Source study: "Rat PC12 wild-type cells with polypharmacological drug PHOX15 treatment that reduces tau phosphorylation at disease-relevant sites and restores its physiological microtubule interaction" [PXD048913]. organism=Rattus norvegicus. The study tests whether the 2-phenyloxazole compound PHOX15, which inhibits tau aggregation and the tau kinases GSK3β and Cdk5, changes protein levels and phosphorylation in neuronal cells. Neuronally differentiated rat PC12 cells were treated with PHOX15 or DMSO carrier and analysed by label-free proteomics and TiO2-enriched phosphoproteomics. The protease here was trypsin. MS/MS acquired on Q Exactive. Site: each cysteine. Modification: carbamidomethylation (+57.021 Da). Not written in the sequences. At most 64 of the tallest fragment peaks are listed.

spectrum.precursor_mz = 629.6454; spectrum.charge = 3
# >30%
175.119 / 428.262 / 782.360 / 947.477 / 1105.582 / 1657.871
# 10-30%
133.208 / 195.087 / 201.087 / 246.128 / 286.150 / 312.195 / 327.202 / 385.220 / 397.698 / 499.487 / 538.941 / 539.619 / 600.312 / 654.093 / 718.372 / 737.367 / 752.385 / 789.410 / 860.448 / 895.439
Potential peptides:
* CLHSVGQPLTGHGDPVGR (probable)
Bond coverage: 7 of 17; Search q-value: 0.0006; Measured neutral mass: 1885.914 Da
Peaks accounted for: {"y1 +R": 175.119, "y4 +PVG": 428.262, "y6 +GD": 600.312, "y7 +H": 737.367, "y8++ +G": 397.698, "y9 +T": 895.439, "y11 +PL": 1105.582, "b7": 782.360, "a2": 246.128, "int GH": 195.087}